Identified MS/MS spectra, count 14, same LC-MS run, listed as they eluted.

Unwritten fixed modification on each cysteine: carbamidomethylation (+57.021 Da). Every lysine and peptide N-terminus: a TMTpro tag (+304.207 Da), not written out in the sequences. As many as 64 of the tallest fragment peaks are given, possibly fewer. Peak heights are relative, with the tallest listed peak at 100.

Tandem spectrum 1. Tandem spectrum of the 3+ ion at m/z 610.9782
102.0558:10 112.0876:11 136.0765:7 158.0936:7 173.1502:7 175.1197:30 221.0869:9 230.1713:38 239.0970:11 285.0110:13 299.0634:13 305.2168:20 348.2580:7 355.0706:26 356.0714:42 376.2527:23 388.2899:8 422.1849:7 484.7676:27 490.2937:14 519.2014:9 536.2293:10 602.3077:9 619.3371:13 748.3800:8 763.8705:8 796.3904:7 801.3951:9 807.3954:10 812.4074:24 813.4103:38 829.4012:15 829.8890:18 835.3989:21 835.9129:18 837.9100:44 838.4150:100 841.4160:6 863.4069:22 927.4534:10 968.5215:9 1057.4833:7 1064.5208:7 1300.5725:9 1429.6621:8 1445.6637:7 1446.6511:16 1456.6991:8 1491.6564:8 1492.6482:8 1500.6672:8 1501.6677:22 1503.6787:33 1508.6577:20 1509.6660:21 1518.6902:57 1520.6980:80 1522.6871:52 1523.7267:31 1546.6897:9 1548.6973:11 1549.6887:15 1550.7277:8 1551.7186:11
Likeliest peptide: ANEEDKNCSR (fairly high)
Error: -3.2 ppm
Peaks accounted for: y1+ at 175.12 | y3+ at 422.18 | y4+ at 536.23 | y5+ at 968.52 | y5++ at 484.77 | b1+ at 376.25 | b2+ at 490.29 | b3+ at 619.34 | b4+ at 748.38 | b5+ at 863.41 | y1-NH3+ at 158.09 | y4-NH3+ at 519.20 | b3-NH3+ at 602.31 | a1+ at 348.26 | imm. E at 102.06 | imm. R-NH3 at 112.09 | tag ion at 305.22

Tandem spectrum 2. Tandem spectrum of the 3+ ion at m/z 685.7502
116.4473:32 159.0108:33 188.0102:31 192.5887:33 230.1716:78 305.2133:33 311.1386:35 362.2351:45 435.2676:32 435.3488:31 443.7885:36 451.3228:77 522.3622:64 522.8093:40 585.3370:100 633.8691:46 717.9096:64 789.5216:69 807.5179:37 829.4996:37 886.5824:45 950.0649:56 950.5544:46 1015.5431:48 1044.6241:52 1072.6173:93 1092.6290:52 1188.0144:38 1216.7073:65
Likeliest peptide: VGRPTGAEPPPAVAK (fairly high)
Error: +7.5 ppm
Peaks accounted for: y1+ at 451.32 | y2+ at 522.36 | y5+ at 789.52 | y6+ at 886.58 | y6++ at 443.79 | b8+ at 1072.62 | b9++ at 585.34 | b10++ at 633.87 | b12++ at 717.91 | a8+ at 1044.62

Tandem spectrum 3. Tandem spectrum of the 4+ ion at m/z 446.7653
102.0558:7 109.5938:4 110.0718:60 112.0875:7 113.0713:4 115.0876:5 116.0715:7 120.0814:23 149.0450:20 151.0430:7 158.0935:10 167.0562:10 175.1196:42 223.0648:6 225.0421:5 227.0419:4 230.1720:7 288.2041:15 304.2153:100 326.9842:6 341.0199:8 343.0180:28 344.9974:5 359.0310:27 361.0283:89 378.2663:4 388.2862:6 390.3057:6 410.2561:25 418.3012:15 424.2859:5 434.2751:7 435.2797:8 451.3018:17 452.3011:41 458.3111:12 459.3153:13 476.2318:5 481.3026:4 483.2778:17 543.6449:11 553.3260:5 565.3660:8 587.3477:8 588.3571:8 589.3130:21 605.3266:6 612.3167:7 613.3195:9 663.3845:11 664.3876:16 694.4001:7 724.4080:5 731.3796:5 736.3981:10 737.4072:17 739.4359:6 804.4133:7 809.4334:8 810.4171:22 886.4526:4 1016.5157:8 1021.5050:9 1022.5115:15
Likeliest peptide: LFERDPDKR (high)
Error: +4.7 ppm
Peaks accounted for: y1+ at 175.12 | y2++ at 304.22 | y4++ at 410.26 | b1+ at 418.30 | b2+ at 565.37 | b3+ at 694.40 | b5++ at 483.28 | b7++ at 589.31 | y1-NH3+ at 158.09 | a1+ at 390.31 | imm. E at 102.06 | imm. R-NH3 at 112.09 | imm. F at 120.08

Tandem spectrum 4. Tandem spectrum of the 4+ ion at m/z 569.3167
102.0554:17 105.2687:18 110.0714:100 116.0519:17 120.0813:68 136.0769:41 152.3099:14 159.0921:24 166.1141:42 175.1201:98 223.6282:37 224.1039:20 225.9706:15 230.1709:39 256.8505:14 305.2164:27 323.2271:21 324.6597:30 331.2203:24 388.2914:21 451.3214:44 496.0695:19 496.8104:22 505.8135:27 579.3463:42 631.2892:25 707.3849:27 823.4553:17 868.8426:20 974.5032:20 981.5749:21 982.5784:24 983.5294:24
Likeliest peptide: KDGTFLNLESDDRR (fairly high)
Error: +5.1 ppm
Peaks accounted for: y1+ at 175.12 | y2+ at 331.22 | y2++ at 166.11 | y3++ at 223.63 | y5++ at 324.66 | b4++ at 505.81 | b5++ at 579.35 | y5-NH3+ at 631.29 | b4-H2O++ at 496.81 | imm. E at 102.06 | imm. F at 120.08 | tag ion at 305.22

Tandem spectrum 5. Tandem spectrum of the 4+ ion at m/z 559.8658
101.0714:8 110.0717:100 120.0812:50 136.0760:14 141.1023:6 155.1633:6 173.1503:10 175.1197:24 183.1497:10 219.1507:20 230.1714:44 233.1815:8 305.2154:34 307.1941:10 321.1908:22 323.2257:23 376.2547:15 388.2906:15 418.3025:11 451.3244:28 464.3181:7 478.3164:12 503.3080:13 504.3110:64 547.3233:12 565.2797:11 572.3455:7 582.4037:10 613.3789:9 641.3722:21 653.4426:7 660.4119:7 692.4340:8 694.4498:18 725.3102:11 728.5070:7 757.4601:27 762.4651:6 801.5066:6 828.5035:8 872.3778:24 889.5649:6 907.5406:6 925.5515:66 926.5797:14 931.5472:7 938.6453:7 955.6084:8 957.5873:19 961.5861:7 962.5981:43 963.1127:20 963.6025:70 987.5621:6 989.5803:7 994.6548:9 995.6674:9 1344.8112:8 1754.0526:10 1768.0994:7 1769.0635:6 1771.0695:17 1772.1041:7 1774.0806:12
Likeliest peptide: KAFMGPLKK (fairly high)
Error: +2.6 ppm
Peaks accounted for: y1+ at 451.32 | b3+ at 955.61 | b3++ at 478.32 | b5++ at 572.35 | b8-H2O+ at 1768.10 | b8-NH3+ at 1769.06 | imm. F at 120.08 | tag ion at 305.22
Probably mixed in: AQHLPAPITSALR/3 at m/z 560.34, with y1+ at 175.12 | b2+ at 504.31 | y5+ at 547.32 | b3+ at 641.37 | y7+ at 757.46 | y9+ at 925.55

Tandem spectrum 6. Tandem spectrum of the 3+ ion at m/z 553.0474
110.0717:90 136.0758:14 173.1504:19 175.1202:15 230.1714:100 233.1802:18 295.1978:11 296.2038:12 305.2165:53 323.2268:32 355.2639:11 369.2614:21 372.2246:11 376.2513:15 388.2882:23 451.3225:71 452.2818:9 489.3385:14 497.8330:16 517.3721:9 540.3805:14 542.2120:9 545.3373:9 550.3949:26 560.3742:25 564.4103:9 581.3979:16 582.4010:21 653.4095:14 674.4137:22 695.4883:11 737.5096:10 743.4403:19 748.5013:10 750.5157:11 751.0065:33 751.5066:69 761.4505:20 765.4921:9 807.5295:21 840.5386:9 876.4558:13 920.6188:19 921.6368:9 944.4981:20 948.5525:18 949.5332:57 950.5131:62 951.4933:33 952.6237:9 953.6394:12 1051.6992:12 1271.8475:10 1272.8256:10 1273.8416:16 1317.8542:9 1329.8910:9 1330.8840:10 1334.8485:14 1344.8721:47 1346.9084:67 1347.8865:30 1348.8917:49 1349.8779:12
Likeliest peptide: KLGSLVK (fairly high)
Error: +5.1 ppm
Peaks accounted for: y1+ at 451.32 | y2+ at 550.39 | y4+ at 750.52 | y5+ at 807.53 | y6+ at 920.62 | b1+ at 737.51 | b1++ at 369.26 | b4++ at 497.83 | tag ion at 305.22

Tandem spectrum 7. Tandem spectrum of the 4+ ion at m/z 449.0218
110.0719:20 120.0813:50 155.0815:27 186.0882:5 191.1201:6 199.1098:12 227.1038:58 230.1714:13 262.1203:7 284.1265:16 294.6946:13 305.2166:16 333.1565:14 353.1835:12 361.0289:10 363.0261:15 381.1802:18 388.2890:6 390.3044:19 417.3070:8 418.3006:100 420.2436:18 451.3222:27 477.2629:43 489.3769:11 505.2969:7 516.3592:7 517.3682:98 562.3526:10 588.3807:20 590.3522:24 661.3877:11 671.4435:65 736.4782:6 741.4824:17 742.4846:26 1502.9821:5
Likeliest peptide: DGLAFNAIVHK (high)
Error: +4.9 ppm
Peaks accounted for: y1+ at 451.32 | y2+ at 588.38 | y2++ at 294.69 | b1+ at 420.24 | b2+ at 477.26 | b3+ at 590.35 | b4+ at 661.39 | a3+ at 562.35 | int(AFN) at 333.16 | imm. H at 110.07 | imm. F at 120.08 | tag ion at 305.22

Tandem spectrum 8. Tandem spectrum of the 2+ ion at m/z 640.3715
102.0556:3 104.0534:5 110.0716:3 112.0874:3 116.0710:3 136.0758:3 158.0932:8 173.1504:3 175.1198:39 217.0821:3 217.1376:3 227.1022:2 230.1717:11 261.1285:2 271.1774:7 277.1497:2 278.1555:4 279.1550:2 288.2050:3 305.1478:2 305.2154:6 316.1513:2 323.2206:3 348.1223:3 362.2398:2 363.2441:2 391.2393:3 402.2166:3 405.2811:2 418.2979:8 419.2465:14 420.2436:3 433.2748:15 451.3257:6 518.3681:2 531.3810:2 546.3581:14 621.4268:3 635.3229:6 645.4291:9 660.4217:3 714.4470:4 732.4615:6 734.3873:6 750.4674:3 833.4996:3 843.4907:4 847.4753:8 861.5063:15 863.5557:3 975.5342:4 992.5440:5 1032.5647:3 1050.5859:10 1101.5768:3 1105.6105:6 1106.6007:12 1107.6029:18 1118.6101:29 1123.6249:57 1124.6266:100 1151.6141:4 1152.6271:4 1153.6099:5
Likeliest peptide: QIVSEMLR (fairly high)
Error: -0.5 ppm
Peaks accounted for: y1+ at 175.12 | y2+ at 288.21 | y3+ at 419.25 | y5+ at 635.32 | y6+ at 734.39 | y7+ at 847.48 | b1+ at 433.27 | b2+ at 546.36 | b3+ at 645.43 | b4+ at 732.46 | b5+ at 861.51 | b6+ at 992.54 | y1-NH3+ at 158.09 | y2-NH3+ at 271.18 | y3-NH3+ at 402.22 | b4-H2O+ at 714.45 | b5-H2O+ at 843.49 | a1+ at 405.28 | a2+ at 518.37 | int(VSE) at 316.15 | int(SEM) at 348.12 | imm. E at 102.06 | imm. M at 104.05 | imm. R-NH3 at 112.09 | tag ion at 305.22

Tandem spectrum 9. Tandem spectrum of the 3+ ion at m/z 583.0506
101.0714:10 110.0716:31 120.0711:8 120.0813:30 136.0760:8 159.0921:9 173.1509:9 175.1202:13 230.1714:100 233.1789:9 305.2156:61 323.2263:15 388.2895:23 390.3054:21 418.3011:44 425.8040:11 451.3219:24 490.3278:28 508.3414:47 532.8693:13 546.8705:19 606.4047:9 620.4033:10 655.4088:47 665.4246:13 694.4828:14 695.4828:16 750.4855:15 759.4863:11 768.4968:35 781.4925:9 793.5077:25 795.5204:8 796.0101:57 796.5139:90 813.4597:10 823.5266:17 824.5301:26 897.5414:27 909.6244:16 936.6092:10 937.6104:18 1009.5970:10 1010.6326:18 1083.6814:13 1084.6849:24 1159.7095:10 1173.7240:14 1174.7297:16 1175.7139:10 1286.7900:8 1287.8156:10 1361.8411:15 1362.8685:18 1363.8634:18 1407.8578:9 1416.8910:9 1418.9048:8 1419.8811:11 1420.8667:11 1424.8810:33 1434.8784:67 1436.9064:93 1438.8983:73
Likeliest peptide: LKELFGK (fairly high); alternatively IKELFGK (very low)
These differ only by I and L, which have the same mass.
Error: +4.3 ppm
Peaks accounted for (top candidate): y1+ at 451.32 | y2+ at 508.34 | y3+ at 655.41 | y4+ at 768.50 | y5+ at 897.54 | y6++ at 665.42 | b1+ at 418.30 | b2++ at 425.80 | b3++ at 490.33 | b4++ at 546.87 | b5++ at 620.40 | y4-H2O+ at 750.49 | a1+ at 390.31 | imm. F at 120.08 | tag ion at 305.22

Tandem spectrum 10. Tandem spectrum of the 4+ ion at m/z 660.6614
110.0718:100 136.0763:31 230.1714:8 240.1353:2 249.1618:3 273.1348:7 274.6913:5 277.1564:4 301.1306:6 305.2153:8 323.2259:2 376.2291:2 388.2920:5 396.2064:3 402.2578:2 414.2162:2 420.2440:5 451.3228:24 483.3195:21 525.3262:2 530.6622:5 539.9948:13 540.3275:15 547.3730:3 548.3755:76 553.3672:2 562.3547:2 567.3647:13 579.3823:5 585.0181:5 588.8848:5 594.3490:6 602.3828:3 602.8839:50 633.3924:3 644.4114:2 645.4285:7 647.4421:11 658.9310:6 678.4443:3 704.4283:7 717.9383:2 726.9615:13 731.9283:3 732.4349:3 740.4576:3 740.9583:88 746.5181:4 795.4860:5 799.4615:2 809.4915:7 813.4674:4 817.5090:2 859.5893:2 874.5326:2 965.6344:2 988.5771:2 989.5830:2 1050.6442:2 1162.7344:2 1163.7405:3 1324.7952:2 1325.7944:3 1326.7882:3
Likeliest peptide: DIKPAALYHYLVVPK (high)
Error: +5.0 ppm
Peaks accounted for: y1+ at 451.32 | y2+ at 548.38 | y2++ at 274.69 | y3+ at 647.44 | y4+ at 746.52 | b1+ at 420.24 | b3+ at 965.63 | b3++ at 483.32 | b5++ at 567.36 | b6++ at 602.88 | b8++ at 740.96 | b9++ at 809.49 | b9+++ at 539.99 | b10+++ at 594.35 | b12-NH3++ at 988.58 | int(PAA) at 240.14 | int(LY-CO) at 249.16 | int(YH-CO) at 273.13 | int(LY) at 277.16 | int(YH) at 301.13 | int(LYH) at 414.22 | imm. H at 110.07 | imm. Y at 136.08 | tag ion at 305.22 | b9+++ M+1 at 540.33

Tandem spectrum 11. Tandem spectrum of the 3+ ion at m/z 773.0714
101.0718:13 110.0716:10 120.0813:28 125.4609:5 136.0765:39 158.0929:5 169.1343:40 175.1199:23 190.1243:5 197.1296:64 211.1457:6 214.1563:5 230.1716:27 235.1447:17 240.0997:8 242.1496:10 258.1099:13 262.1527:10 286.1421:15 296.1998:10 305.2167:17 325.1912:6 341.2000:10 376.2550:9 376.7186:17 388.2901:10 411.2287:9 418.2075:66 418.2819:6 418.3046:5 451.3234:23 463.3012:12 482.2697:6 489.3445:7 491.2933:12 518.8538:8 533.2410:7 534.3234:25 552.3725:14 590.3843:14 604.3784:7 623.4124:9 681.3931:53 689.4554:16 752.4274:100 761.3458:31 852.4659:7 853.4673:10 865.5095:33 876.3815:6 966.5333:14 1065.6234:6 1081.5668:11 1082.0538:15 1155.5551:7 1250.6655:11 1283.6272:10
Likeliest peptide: WLKFEEDVEDGGER (high)
Error: +1.7 ppm
Peaks accounted for: y1+ at 175.12 | y4+ at 418.21 | y5+ at 533.24 | y7+ at 761.35 | y8+ at 876.38 | b1+ at 491.29 | b2+ at 604.38 | b3++ at 518.85 | y1-NH3+ at 158.09 | y5-H2O++ at 258.11 | a1+ at 463.30 | imm. F at 120.08 | tag ion at 305.22

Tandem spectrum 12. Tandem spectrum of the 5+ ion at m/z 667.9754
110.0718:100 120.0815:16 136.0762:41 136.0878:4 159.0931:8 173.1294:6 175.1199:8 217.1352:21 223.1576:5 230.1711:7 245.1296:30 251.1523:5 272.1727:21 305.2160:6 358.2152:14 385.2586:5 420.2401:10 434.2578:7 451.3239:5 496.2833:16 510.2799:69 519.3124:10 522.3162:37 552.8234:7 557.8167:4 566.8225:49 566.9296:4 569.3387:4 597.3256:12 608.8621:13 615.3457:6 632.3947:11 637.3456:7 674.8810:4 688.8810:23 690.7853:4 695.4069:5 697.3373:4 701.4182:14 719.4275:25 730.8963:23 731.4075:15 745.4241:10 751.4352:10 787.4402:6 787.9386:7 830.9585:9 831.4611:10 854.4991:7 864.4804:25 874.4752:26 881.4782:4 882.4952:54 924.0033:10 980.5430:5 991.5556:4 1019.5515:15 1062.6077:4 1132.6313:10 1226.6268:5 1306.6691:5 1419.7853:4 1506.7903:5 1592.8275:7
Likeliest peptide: DVLSYHIPFLVSSIEDFKDHIPR (high)
Error: +5.8 ppm
Peaks accounted for: y1+ at 175.12 | y2+ at 272.17 | y3+ at 385.26 | y4+ at 522.32 | y5+ at 637.35 | y7++ at 608.86 | y9++ at 730.90 | y10++ at 787.44 | y11++ at 830.96 | y12++ at 874.48 | y13++ at 924.00 | y14++ at 980.54 | b1+ at 420.24 | b2+ at 519.31 | b3+ at 632.39 | b4+ at 719.43 | b5+ at 882.50 | b6+ at 1019.55 | b6++ at 510.28 | b7+ at 1132.63 | b7++ at 566.82 | b8++ at 615.35 | b9++ at 688.88 | b10++ at 745.42 | b4-H2O+ at 701.42 | b5-H2O+ at 864.48 | b7-H2O++ at 557.82 | a5+ at 854.50 | a6+ at 991.56 | int(PF-CO) at 217.14 | int(HI-CO) at 223.16 | int(PF) at 245.13 | int(HI) at 251.15 | int(IPF) at 358.22 | int(DFK) at 695.41 | imm. H at 110.07 | imm. F at 120.08 | imm. Y at 136.08 | tag ion at 305.22 | y10++ M+1 at 787.94 | y11++ M+1 at 831.46

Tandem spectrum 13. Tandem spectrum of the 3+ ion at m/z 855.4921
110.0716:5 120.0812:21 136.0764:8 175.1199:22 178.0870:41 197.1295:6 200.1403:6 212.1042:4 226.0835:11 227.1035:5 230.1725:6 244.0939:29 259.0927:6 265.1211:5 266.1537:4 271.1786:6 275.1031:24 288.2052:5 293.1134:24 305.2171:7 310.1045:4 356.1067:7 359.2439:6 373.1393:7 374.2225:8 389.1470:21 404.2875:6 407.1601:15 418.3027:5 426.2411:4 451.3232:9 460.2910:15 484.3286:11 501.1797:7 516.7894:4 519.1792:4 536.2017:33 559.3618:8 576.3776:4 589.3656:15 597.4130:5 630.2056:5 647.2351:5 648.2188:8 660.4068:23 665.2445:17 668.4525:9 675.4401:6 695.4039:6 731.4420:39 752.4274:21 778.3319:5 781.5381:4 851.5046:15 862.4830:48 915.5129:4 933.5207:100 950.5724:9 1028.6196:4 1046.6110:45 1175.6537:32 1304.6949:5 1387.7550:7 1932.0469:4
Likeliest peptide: VGQYVVNLDSFEQLALPVLR (high)
Error: +8.2 ppm
Peaks accounted for: y1+ at 175.12 | y2+ at 288.21 | y4+ at 484.33 | y5+ at 597.41 | y6+ at 668.45 | y7+ at 781.54 | y12+ at 1387.76 | b1+ at 404.29 | b3+ at 589.37 | b4+ at 752.43 | b5+ at 851.50 | b6+ at 950.57 | y2-NH3+ at 271.18 | b7-H2O+ at 1046.61 | imm. F at 120.08 | imm. Y at 136.08 | tag ion at 305.22

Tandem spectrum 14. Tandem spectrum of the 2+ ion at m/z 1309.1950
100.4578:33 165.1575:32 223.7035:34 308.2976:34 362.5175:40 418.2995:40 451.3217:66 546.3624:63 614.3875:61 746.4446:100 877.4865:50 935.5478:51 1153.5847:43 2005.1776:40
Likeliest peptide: LQEAMFELVTSEASYYK (fairly high)
Error: +4.3 ppm
Peaks accounted for: y1+ at 451.32 | y2+ at 614.39 | b1+ at 418.30 | b2+ at 546.36 | b4+ at 746.44 | b5+ at 877.49 | b7+ at 1153.58

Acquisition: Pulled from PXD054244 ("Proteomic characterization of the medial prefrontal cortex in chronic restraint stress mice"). Source organism: Mus musculus. Conditions of this sample: material: medial prefrontal cortex. Cleaved with trypsin. Instrument for these spectra: Orbitrap Fusion Lumos.